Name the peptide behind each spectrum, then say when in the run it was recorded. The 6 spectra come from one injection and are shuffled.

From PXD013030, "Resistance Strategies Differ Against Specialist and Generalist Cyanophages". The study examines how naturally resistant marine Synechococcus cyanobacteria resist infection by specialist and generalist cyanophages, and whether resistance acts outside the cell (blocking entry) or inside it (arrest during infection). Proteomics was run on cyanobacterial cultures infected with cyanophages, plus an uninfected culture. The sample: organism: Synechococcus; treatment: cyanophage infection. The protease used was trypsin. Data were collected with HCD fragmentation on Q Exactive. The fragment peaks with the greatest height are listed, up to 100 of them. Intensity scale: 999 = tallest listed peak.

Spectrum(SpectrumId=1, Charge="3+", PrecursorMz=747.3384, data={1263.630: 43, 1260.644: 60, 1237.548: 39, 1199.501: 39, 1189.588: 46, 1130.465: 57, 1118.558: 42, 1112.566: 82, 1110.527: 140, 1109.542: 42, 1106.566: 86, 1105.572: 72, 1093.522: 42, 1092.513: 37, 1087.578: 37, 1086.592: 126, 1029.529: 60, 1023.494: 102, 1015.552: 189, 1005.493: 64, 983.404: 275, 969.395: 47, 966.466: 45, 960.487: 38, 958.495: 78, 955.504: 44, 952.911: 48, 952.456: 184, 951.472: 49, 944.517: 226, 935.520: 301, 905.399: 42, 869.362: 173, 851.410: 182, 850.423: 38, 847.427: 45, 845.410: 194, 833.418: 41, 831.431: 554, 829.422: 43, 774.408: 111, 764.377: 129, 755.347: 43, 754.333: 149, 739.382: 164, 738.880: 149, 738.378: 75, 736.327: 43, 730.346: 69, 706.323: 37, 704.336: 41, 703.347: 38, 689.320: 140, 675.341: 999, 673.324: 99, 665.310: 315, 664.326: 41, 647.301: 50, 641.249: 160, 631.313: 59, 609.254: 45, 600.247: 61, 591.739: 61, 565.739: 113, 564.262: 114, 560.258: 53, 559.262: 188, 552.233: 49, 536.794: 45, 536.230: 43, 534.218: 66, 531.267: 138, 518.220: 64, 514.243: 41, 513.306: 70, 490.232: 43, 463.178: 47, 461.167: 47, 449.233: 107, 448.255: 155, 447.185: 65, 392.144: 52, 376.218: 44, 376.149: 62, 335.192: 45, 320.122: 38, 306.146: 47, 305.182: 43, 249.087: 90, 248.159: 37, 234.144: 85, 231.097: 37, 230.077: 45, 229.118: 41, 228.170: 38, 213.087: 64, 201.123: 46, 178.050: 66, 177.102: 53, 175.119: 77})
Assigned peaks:
y2+	248.159
y3+	335.192
y4+	449.233
y5+	564.262
y6+	665.310
y7+	764.377
y8+	851.410
y9+	952.456
y10+	1023.494
y11+	1110.527
b6+	641.249
b7+	754.333
b8+	869.362
b9+	983.404
b10+	1130.465
b10++	565.739
b11++	609.254
y6-H2O+	647.301
y10-H2O+	1005.493
y11-H2O+	1092.513
b7-H2O+	736.327
b11-H2O+	1199.501
b11-H2O++	600.247
int FSA	306.146
int IDNF	490.232
y11-H2O+ iso1	1093.522
Putative peptide: HTDATDIDNFSATSVTN[+0.9840]NSTK (very likely) / HTDATDIDNFSATSVTNN[+0.9840]STK (long shot)
The site of the modification is ambiguous.
RT: 108.3 min

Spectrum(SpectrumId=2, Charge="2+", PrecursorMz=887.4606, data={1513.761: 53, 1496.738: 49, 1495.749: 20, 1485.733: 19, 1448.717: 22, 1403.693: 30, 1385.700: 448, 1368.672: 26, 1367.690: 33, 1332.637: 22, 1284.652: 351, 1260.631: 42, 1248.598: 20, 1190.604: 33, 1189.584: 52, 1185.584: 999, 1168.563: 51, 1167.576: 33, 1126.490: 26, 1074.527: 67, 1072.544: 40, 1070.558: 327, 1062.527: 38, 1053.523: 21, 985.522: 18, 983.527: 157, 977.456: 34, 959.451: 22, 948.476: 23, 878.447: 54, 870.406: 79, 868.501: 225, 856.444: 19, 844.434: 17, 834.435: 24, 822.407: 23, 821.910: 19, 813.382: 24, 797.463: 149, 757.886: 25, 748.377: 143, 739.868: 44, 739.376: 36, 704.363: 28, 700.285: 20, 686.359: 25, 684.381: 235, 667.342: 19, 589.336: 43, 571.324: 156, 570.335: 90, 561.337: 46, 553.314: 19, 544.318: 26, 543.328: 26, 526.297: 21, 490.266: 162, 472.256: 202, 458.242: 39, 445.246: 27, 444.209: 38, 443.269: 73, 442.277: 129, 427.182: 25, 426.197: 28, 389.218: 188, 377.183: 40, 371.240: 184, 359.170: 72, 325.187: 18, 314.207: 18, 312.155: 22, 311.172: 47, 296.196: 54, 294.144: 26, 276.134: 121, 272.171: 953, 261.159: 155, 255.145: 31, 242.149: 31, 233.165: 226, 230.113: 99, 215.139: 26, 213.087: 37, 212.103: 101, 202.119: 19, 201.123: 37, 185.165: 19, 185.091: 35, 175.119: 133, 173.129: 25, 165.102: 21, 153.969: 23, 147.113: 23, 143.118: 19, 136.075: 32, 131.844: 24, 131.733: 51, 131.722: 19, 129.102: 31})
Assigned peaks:
y1+	175.119
y2+	272.171
y3+	371.240
y4+	442.277
y5+	570.335
y6+	684.381
y7+	797.463
y8+	868.501
y9+	983.527
y10+	1070.558
y11+	1185.584
y12+	1284.652
y13+	1385.700
y14+	1513.761
b2+	261.159
b3+	389.218
b4+	490.266
b5+	589.336
b6+	704.363
b9+	977.456
b12+	1332.637
y2-NH3+	255.145
y5-NH3+	553.314
y10-NH3+	1053.523
y11-H2O+	1167.576
y11-NH3+	1168.563
y13-H2O+	1367.690
y13-NH3+	1368.672
y14-H2O+	1495.749
y14-NH3+	1496.738
y14-H2O++	748.377
y15-H2O++	821.910
y15-NH3++	822.407
b4-H2O+	472.256
b5-H2O+	571.324
b9-H2O+	959.451
b14-NH3+	1485.733
a2+	233.165
a5+	561.337
precursor-H2O++	878.447
int TV-CO	173.129
int TV	201.123
int QT-CO	202.119
int QT-H2O	212.103
int QT	230.113
int FQ	276.134
int FQT-H2O	359.170
int FQT	377.183
int QTVD	444.209
Putative peptide: LFQTVDSDALNQAVPR (near certain)
RT: 148.8 min

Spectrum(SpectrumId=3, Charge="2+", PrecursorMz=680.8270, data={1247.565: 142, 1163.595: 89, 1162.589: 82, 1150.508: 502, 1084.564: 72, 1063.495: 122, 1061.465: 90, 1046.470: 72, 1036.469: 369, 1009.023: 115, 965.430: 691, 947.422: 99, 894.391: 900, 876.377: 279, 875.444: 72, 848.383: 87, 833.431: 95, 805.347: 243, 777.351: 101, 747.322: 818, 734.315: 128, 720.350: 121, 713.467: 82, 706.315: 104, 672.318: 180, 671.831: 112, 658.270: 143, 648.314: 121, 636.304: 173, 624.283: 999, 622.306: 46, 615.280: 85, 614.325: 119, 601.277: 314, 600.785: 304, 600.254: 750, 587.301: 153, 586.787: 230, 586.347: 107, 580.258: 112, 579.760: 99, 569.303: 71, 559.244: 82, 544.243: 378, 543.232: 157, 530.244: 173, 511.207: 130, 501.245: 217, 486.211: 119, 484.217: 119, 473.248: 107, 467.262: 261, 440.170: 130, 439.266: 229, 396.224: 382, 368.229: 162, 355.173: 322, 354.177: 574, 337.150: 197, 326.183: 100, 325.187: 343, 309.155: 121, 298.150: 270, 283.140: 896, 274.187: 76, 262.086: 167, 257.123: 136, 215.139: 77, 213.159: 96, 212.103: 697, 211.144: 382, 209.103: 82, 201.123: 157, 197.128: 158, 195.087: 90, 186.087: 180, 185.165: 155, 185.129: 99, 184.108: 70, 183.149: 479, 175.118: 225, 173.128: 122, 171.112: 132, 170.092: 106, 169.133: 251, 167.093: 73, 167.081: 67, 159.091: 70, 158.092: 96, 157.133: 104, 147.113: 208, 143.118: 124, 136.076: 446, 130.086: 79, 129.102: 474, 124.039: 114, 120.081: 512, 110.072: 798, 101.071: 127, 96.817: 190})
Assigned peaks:
y3+	298.150
y4+	355.173
y5+	486.211
y6+	543.232
y7+	600.254
y8+	747.322
y9+	894.391
y10+	965.430
y11+	1036.469
y12+	1150.508
y13+	1247.565
y13++	624.283
b2+	211.144
b3+	325.187
b4+	396.224
b5+	467.262
b6+	614.325
b9+	875.444
b11+	1063.495
b12++	600.785
b13++	636.304
b11-NH3+	1046.470
a2+	183.149
a4+	368.229
a5+	439.266
precursor-H2O++	671.831
precursor-NH3++	672.318
int NA-CO	158.092
int GH-CO	167.093
int PN-CO	184.108
int NA	186.087
int GH	195.087
int HA	209.103
int PN	212.103
int NAA	257.123
int PNA	283.140
int PNAA	354.177
int PNAAF	501.245
int PNAAFF	648.314
H immonium	110.072
F immonium	120.081
Putative peptide: LPNAAFFGGMGHAA (near certain)
RT: 156.9 min

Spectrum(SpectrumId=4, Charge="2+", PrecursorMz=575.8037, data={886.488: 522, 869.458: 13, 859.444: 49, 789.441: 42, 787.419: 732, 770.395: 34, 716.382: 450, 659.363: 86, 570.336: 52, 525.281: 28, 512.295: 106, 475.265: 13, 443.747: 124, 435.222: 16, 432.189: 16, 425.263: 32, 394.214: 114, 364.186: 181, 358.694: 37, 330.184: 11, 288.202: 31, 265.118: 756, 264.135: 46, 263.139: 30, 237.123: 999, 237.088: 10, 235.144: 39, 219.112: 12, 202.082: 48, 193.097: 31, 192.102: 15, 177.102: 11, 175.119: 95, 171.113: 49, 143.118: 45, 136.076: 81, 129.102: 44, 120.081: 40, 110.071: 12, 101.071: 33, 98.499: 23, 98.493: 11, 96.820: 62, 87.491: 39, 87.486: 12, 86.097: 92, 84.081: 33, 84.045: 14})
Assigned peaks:
y1+	175.119
y2+	288.202
y3+	425.263
y4+	512.295
y5+	659.363
y5++	330.184
y6+	716.382
y6++	358.694
y7+	787.419
y7++	394.214
y8+	886.488
y8++	443.747
y9++	525.281
b2+	265.118
b3+	364.186
b4+	435.222
y7-NH3+	770.395
y8-NH3+	869.458
a2+	237.123
int VA-CO	143.118
int VA	171.113
int YV-CO	235.144
int YV	263.139
L/I immonium	86.097
H immonium	110.071
F immonium	120.081
Y immonium	136.076
Putative peptide: TYVAGFSHLR (near certain)
RT: 97.4 min

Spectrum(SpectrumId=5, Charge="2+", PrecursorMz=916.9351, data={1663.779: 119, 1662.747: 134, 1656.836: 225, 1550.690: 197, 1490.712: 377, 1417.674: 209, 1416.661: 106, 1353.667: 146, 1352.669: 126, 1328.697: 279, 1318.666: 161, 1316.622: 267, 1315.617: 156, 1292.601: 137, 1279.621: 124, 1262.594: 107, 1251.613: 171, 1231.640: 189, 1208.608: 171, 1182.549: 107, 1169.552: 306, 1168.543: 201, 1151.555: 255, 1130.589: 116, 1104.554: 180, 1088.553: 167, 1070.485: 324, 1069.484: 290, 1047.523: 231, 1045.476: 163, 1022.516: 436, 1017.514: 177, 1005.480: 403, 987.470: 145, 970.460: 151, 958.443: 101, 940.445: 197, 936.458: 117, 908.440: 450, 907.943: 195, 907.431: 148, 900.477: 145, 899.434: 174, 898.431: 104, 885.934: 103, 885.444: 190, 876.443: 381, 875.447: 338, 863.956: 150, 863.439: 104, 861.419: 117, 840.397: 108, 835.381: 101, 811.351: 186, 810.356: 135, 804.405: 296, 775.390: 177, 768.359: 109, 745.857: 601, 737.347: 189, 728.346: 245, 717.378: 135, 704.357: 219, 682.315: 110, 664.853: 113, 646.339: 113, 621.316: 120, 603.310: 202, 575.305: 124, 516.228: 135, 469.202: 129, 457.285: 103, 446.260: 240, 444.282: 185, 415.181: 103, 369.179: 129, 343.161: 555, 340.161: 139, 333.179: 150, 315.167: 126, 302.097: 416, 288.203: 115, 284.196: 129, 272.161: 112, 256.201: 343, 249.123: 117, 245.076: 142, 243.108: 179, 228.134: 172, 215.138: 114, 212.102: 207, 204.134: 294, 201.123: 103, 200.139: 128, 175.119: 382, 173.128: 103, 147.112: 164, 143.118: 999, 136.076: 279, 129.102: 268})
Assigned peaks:
y1+	147.112
y2+	204.134
y3+	333.179
y4+	446.260
y5+	575.305
y6+	646.339
y7+	717.378
y8+	804.405
y9+	875.447
y10+	1022.516
y11+	1151.555
y12+	1279.621
y14+	1490.712
y14++	745.857
y16+	1662.747
b2+	228.134
b3+	343.161
b6+	682.315
b7+	811.351
y1-H2O+	129.102
y10-NH3+	1005.480
y12-NH3+	1262.594
y14-NH3++	737.347
a1+	143.118
a2+	200.139
a3+	315.167
int PNQ	340.161
int PNQE	469.202
Putative peptide: [+57.0215]-IGDPNQEFASAAELEGK (very likely)
RT: 143.3 min

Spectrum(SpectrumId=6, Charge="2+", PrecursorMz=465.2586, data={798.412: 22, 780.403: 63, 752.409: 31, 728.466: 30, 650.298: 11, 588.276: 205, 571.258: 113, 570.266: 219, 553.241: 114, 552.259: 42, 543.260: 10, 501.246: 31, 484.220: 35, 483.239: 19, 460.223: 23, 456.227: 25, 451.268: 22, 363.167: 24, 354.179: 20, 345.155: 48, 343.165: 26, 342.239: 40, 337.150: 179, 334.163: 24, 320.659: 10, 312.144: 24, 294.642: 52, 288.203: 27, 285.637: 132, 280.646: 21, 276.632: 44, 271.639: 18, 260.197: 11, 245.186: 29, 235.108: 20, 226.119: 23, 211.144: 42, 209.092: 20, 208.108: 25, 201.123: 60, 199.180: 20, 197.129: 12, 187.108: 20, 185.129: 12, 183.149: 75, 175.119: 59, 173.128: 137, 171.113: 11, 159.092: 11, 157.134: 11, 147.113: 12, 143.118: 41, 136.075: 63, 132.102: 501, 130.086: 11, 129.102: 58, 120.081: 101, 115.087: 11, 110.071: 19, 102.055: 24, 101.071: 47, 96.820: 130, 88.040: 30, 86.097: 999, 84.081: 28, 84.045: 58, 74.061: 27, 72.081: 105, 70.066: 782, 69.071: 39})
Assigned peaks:
y1+	132.102
y2+	245.186
y3+	342.239
b2+	226.119
b3+	354.179
b4+	501.246
b5+	588.276
b7+	798.412
b2-H2O+	208.108
b2-NH3+	209.092
b3-NH3+	337.150
b4-H2O+	483.239
b4-NH3+	484.220
b5-H2O+	570.266
b7-H2O+	780.403
a1+	101.071
int PL-CO	183.149
int PL	211.144
int FS	235.108
int QFS-H2O	345.155
int QFS	363.167
int PQFS	460.223
P immonium	70.066
Q-NH3 immonium	84.045
L/I immonium	86.097
F immonium	120.081
Putative peptide: QPQFSPLI (near certain)
RT: 162.5 min